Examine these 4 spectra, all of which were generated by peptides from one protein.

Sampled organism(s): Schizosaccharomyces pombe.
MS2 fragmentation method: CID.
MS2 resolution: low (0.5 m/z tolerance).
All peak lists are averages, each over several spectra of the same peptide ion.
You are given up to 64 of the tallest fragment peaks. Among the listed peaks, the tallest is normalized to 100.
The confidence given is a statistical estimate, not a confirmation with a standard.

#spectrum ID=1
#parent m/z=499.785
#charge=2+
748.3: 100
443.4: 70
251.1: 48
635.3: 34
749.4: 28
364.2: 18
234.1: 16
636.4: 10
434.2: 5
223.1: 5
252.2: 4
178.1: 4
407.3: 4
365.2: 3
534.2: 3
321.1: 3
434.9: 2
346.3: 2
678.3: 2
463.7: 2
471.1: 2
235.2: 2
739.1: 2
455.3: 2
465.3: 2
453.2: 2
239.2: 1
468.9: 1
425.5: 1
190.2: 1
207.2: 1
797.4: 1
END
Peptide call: IHITNVSSK (prob. 0.99)
Peak identities:
mz,ion
234.1,y2
321.1,y3
534.2,y5
635.3,y6
748.3,y7
443.4,y8++
251.1,b2
364.2,b3
678.3,b6
434.2,y8-H2O++
346.3,b3-H2O
223.1,a2
365.2,b3 13C
636.4,y6 13C
749.4,y7 13C

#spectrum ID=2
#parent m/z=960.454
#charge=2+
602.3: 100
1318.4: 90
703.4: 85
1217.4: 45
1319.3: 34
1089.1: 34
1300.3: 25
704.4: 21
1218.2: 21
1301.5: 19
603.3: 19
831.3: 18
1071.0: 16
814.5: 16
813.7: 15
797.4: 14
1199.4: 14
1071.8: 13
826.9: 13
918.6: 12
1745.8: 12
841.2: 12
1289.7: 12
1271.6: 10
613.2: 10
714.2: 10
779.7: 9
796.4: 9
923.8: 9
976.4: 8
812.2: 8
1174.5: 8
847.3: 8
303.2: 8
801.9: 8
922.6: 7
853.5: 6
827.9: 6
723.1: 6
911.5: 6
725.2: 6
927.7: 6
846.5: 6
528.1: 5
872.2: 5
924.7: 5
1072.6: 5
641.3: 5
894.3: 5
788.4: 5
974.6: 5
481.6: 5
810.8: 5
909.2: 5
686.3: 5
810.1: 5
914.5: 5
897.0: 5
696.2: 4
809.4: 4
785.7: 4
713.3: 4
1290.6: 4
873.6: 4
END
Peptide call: DALMSIDTELQTPSDQR (prob. 0.99)
Peak identities:
mz,ion
303.2,y2
602.3,y5
703.4,y6
831.3,y7
1174.5,y10
1289.7,y11
810.8,y14++
847.3,b8
976.4,b9
1217.4,b11
1318.4,b12
1745.8,b16
686.3,y6-NH3
1271.6,y11-H2O
801.9,y14-H2O++
613.2,b6-H2O
1199.4,b11-H2O
704.4,y6 13C
1319.3,b12 13C

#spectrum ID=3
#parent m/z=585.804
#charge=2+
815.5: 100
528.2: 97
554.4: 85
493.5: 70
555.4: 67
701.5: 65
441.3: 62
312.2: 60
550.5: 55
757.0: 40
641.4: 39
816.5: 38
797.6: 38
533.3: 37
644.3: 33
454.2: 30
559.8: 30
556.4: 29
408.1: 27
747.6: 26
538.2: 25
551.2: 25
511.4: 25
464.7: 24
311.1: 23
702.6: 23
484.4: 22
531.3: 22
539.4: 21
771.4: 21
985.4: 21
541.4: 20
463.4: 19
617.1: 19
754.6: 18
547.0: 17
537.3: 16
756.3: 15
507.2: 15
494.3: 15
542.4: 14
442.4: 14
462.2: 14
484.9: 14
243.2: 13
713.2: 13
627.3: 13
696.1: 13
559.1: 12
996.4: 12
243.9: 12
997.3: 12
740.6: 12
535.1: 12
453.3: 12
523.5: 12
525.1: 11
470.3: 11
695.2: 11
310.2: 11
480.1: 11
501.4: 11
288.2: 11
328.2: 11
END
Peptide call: ANGLNFIEHR (prob. 0.99)
Peak identities:
mz,ion
312.2,y2
441.3,y3
554.4,y4
701.5,y5
815.5,y6
493.5,y8++
550.5,y9++
243.2,b3
470.3,b5
537.3,y4-NH3
453.3,b5-NH3
328.2,a4
442.4,y3 13C
702.6,y5 13C
816.5,y6 13C

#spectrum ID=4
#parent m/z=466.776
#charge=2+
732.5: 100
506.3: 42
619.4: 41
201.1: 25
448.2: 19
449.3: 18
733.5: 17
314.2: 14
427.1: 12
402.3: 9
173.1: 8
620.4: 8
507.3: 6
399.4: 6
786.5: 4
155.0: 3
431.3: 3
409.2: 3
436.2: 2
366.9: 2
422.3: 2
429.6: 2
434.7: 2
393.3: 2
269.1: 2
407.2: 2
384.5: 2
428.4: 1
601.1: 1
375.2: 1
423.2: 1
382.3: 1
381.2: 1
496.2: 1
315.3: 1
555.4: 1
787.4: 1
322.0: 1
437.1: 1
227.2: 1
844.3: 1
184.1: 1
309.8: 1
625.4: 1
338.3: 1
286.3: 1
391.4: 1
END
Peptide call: AELLPYVK (prob. 0.99)
Peak identities:
mz,ion
506.3,y4
619.4,y5
732.5,y6
366.9,y6++
431.3,y7++
201.1,b2
314.2,b3
427.1,b4
786.5,b7
422.3,y7-H2O++
173.1,a2
399.4,a4
620.4,y5 13C
733.5,y6 13C
787.4,b7 13C

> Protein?
Multifunctional protein ura1 (ura1, Q09794).